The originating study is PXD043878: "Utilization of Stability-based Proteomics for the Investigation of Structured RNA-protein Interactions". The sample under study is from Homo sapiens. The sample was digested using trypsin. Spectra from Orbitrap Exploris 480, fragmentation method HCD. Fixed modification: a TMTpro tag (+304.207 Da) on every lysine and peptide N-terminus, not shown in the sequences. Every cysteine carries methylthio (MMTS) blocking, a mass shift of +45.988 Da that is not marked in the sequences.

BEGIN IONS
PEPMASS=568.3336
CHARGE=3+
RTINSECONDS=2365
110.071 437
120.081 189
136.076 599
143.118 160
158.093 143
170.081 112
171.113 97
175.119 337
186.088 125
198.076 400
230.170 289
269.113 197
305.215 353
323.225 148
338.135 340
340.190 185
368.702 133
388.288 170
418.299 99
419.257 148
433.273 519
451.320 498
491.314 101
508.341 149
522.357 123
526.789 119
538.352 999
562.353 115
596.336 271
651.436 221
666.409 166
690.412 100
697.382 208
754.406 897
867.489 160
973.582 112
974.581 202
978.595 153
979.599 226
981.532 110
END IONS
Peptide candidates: {"QYTGINAISK": "99%"}
Formula: C64[13C]14H129N15[15N]4O22
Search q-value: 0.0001
Protein's organism: Homo sapiens
Measured neutral mass: 1701.979 Da
Peak identities:
y2	538.35
b4	754.41
imm. Y	136.08
b1	433.27
y1	451.32
intact tag	305.22
b2	596.34
y3	651.44
b3	697.38
b5	867.49
internal GI-CO	143.12
internal NA-CO	158.09
internal NA	186.09
b6	981.53
internal GI	171.11